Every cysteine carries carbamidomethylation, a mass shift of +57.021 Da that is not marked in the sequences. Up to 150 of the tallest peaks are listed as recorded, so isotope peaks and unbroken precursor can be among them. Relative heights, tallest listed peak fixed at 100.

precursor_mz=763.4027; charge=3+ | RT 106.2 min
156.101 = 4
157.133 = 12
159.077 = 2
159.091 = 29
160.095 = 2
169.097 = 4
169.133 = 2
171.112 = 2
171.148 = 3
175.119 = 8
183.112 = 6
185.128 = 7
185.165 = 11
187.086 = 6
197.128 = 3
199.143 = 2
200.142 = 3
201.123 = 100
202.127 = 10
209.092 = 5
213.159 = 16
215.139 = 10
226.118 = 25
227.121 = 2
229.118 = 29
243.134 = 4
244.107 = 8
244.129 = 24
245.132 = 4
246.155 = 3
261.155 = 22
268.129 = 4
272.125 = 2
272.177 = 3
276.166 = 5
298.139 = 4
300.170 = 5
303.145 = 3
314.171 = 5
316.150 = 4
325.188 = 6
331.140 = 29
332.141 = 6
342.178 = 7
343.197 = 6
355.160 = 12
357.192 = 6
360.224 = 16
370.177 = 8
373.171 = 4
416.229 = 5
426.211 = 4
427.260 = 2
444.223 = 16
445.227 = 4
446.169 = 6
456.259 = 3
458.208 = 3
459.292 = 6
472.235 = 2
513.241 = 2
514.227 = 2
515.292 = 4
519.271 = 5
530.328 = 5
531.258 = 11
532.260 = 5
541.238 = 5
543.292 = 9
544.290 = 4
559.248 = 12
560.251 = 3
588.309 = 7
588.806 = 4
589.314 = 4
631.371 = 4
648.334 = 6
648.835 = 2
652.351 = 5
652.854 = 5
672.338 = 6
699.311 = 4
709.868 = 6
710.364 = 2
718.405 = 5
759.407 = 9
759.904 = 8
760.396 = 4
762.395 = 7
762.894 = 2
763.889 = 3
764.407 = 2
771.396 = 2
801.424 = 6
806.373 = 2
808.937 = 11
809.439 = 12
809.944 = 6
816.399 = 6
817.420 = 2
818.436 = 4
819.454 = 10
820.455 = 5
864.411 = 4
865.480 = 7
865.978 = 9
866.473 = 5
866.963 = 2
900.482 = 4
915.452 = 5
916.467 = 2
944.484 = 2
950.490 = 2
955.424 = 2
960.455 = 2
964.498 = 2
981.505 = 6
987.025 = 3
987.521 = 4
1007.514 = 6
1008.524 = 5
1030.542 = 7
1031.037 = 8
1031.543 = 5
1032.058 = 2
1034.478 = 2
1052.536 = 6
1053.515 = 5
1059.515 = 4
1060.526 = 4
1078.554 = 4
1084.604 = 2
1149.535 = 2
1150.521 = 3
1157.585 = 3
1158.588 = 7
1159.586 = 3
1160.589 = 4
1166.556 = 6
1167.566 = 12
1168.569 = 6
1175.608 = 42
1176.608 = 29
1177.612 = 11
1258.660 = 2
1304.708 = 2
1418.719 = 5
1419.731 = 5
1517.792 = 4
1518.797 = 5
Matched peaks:
y2 +NK	261.155
y3 +V	360.224
y4 +V	459.292
y5 +A	530.328
y6 +T	631.371
y7 +S	718.405
y8 +T	819.454
y9 +M	950.490
y10 +G	1007.514
y11 +A	1078.554
y12 +P	1175.608
y12^2	588.309
y13^2 +K	652.351
y14 +D	1418.719
y14^2	709.868
y15 +V	1517.792
y15^2	759.407
y16^2 +V	808.937
y17^2 +L	865.480
y19^2 +GW	987.025
y20^2 +S	1030.542
b2 +DI	229.118
b3 +S	316.150
b4 +G	373.171
b5 +W	559.248
b6 +L	672.338
b7 +V	771.396
b18^2	915.452
y2-NH3	244.129
y3-NH3	343.197
y12-H2O	1157.585
y12-NH3	1158.588
b3-H2O	298.139
b4-H2O	355.160
b5-H2O	541.238
a2	201.123
a5	531.258
internal PA	169.097
internal AV	171.112
internal VV-CO	171.148
internal LV-CO	185.165
internal VV	199.143
internal LV	213.159
internal PAG	226.118
internal GW	244.107
internal WL-CO	272.177
internal WL	300.170
internal VVD	314.171
internal SGW	331.140
internal GWL	357.192
internal ISGW	444.223
internal GWLV	456.259
internal PAGMT	458.208
immonium W	159.091
immonium W M+1	160.095
a2 M+1	202.127
internal PAG M+1	227.121
y2-NH3 M+1	245.132
internal SGW M+1	332.141
internal ISGW M+1	445.227
a5 M+1	532.260
b5 M+1	560.251
y12^2 M+1	588.806
y13^2 M+1	652.854
y14^2 M+1	710.364
y15^2 M+1	759.904
y16^2 M+1	809.439
y16^2 M+2	809.944
y8 M+1	820.455
y17^2 M+1	865.978
y17^2 M+2	866.473
y19^2 M+1	987.521
y10 M+1	1008.524
y20^2 M+1	1031.037
y20^2 M+2	1031.543
y12-NH3 M+1	1159.586
y12-NH3 M+2	1160.589
y12 M+1	1176.608
y12 M+2	1177.612
y14 M+1	1419.731
y15 M+1	1518.797
Ranking: {"DISGWLVVDKPAGMTSTAVVNK": "very high"}
Mods: none | Molecular formula: C101H166N26O32S | Mass error: -0.9 ppm | Explained intensity: 72% | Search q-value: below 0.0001 | Source protein: tRNA pseudouridine synthase B (truB, Q5LLT4) | Order not shown by the fragments: D1-I2, N21-K22

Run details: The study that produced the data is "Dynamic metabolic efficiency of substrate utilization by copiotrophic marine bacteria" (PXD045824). Species in the dataset: Alteromonas macleodii and Ruegeria pomeroyi DSS-3. Experimental condition: strain: DSS-3; material: cells; medium: acetate. Protein cleavage by trypsin. The instrument in this experiment was Orbitrap Fusion.